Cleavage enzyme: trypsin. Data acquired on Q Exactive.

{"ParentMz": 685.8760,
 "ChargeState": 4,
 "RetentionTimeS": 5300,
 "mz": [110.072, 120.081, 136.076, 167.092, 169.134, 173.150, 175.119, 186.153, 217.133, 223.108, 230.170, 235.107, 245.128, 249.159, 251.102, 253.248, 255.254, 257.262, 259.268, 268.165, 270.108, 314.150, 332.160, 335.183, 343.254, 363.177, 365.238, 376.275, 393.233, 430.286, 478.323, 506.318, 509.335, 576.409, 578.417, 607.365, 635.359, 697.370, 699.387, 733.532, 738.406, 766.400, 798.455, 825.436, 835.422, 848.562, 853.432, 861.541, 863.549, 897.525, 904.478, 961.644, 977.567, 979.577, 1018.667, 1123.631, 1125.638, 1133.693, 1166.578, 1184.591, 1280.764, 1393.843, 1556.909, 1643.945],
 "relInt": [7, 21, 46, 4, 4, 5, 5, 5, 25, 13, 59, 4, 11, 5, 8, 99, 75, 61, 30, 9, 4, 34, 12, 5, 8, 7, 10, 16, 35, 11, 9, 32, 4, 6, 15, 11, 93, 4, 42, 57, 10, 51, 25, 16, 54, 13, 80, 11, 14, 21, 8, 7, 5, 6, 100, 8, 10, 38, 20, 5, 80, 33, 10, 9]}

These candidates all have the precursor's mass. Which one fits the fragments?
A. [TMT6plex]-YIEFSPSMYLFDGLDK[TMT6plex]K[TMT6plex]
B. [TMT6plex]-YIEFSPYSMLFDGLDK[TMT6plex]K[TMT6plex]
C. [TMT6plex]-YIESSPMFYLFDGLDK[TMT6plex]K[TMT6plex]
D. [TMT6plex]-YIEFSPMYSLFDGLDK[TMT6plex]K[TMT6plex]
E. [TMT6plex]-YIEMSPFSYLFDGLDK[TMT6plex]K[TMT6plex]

Choice E ([TMT6plex]-YIEMSPFSYLFDGLDK[TMT6plex]K[TMT6plex]). The matched b and y ions number 13 for A, 11 for B, 13 for C, 12 for D and 16 for E.

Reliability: confident, 99%
Peak assignments: 120.081 is immonium F | 136.076 is immonium Y | 217.133 is internal-PF-28 | 223.108 is internal-SY-28 | 230.170 is whole tag | 235.107 is internal-FS | 245.128 is internal-PF | 251.102 is internal-SY | 314.150 is internal-SPF-18 | 332.160 is internal-SPF | 365.238 is a1 | 376.275 is y1 | 393.233 is b1 | 478.323 is a2 | 506.318 is b2 | 607.365 is a3 | 635.359 is b3 | 733.532 is y2 | 738.406 is a4 | 766.400 is b4 | 825.436 is a5 | 835.422 is b5-18 | 848.562 is y3 | 853.432 is b5 | 961.644 is y4 | 1018.667 is y5 | 1133.693 is y6 | 1166.578 is b8-18 | 1184.591 is b8 | 1280.764 is y7 | 1393.843 is y8 | 1556.909 is y9 | 1643.945 is y10